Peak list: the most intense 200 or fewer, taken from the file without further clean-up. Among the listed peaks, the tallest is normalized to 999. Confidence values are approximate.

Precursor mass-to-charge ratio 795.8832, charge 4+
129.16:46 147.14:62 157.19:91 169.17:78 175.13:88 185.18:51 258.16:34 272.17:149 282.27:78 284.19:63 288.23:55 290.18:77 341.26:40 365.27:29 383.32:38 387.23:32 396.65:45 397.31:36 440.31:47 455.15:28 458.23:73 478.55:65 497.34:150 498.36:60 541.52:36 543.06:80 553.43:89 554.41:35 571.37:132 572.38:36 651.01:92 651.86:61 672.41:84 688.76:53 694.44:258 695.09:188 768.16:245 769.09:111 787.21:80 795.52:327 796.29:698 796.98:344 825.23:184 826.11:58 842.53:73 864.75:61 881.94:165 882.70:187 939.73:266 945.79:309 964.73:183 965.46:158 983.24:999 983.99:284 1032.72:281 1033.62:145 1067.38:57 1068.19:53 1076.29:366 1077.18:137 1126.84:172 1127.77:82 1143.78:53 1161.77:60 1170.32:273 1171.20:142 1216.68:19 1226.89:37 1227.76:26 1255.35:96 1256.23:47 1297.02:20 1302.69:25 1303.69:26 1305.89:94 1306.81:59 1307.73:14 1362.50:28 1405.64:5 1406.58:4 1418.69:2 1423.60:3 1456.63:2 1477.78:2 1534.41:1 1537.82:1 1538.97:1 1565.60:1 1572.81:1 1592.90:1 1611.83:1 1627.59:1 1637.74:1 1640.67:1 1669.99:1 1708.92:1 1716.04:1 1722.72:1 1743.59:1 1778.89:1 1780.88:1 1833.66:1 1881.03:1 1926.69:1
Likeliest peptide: SSDPALTGLSTSVSDNNFSSEEPSRKNPTR - 99%
Mods: none | Chemical formula: C130H210N40O53 | Monoisotopic mass: 3179.4967 Da | Mass error: +2.2 ppm | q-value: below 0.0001 | Order taken from the database: S1-D3, S20-E21, P23-R30
Peak identities: 983.24 (y17^2+), 1076.29 (y19^2+), 1032.72 (y18^2+), 1170.32 (y21^2+), 939.73 (y16^2+), 694.44 (y12^2+), 768.16 (y13^2+), 825.23 (y14^2+), 964.73 (y27^3+), 1126.84 (y20^2+), 881.94 (y15^2+), 272.17 (b3-H2O), 571.37 (b6), 1255.35 (y23^2+), 1305.89 (y24^2+), 651.01 (y11^2+), 157.19 (y1-H2O or b2-H2O), 553.43 (b6-H2O), 175.13 (y1 or b2), 672.41 (b7), 543.06 (y9^2+), 290.18 (b3), 458.23 (b5), 842.53 (b9), 478.55 (y8^2+), 147.14 (a2), 688.76 (y18^3+), 440.31 (b5-H2O), 1226.89 (y22^2+), 572.38 (b6 isotope), 554.41 (b6-H2O isotope), 258.16 (y2-H2O), 387.23 (b4), 1362.50 (y25^2+), 1303.69 (b14), 1418.69 (b15)

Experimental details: organism=Mus musculus. Conditions of this sample: strain: TX1072 female embryonic stem cell line or derived clone; material: embryonic stem cell nuclear extract; extract: anti-FLAG immunoprecipitation, on-bead digest. Protease used: trypsin. MS/MS on Orbitrap Fusion, fragmentation by HCD. Fragments were measured at unit resolution, so match them within 0.5 m/z.